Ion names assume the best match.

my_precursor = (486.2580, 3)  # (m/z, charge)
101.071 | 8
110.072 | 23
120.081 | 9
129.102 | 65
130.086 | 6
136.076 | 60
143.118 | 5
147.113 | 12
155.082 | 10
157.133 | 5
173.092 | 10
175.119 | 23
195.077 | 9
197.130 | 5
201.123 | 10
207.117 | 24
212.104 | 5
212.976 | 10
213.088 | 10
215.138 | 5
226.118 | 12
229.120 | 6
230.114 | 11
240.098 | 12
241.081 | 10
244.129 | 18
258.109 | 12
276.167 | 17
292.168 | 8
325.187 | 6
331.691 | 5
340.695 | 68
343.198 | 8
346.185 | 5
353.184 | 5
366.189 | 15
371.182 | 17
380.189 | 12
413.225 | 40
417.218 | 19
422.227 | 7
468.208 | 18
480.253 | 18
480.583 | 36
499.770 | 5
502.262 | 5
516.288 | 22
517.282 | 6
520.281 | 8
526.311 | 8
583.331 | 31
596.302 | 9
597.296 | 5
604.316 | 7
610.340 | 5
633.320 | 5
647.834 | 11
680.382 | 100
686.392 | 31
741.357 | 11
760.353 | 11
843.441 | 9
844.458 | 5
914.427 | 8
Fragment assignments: 680.382 y6; 340.695 y6 2+; 136.076 imm. Y; 413.225 y3; 480.583 prec-NH3 3+; 583.331 y5; 207.117 y3 2+; 110.072 imm. H; 175.119 y1; 480.253 prec-H2O 3+; 244.129 int. DK; 468.208 b4-H2O; 276.167 y2; 380.189 b6-H2O 2+; 240.098 b2-H2O; 258.109 b2; 230.114 a2; 760.353 b6-NH3; 201.123 int. LD-CO; 155.082 int. PG; 241.081 b2-NH3; 843.441 y7; 596.302 b5-H2O; 101.071 a1; 292.168 y5 2+; 526.311 y4; 914.427 b8-NH3; 343.198 a3; 422.227 y7 2+; 229.120 int. LD; 353.184 b3-H2O; 331.691 y6-H2O 2+
Call: QELDKYPGIHTR
Assignment confidence: 0.99
Mods: none; Monoisotopic mass: 1455.7470 Da; Backbone bonds with an ion: 8 of 11; From protein: Dehydrogenase/reductase SDR family member 6 (BDH2, Q3T046); Residues: 44-55; Cleavage: one end was not made by the enzyme; Stretches of unproven order: Q1-E2, L3-K5

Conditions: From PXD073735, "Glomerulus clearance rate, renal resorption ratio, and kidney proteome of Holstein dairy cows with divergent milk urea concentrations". The sample was sourced from Bos taurus. Recorded for this sample: strain: German Holstein; material: kidney cortex and medulla; medium: total mixed ration, 15% crude protein. Digestion protease: trypsin. Data were collected on Q Exactive HF.